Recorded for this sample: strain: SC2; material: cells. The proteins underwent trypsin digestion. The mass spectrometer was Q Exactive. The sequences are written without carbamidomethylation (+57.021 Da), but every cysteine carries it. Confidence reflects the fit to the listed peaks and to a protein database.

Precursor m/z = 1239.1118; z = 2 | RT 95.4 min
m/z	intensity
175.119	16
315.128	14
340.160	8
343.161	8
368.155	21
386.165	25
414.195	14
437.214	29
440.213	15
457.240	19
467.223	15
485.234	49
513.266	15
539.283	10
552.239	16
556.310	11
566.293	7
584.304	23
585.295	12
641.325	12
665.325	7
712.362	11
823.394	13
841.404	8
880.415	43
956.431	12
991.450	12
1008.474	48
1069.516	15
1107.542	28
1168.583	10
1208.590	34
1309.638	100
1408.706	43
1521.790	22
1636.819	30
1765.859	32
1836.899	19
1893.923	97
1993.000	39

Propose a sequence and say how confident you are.
AAGADVVGAEDLVTTVQGGTIDFDR - confident, 99%

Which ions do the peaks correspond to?
1309.638 y_12+
1893.923 y_18+
485.234 b_6+
1008.474 y_9+
880.415 y_8+
1408.706 y_13+
1993.000 y_19+
1208.590 y_11+
1765.859 y_16+
1636.819 y_15+
437.214 y_3+
1107.542 y_10+
386.165 b_5+
584.304 b_7+
1521.790 y_14+
368.155 b_5-H2O+
1836.899 y_17+
457.240 a_6+
552.239 y_4+
175.119 y_1+
1069.516 b_12+
467.223 b_6-H2O+
315.128 AGAD internal
823.394 y_7+
956.431 b_11+
641.325 b_8+
991.450 y_9-NH3+
556.310 a_7+
712.362 b_9+
1168.583 b_13+
841.404 b_10+
343.161 GADV internal
566.293 b_7-H2O+
665.325 y_5+

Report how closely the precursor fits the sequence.
Theoretical m/z 1239.1114; mass error +0.4 ppm.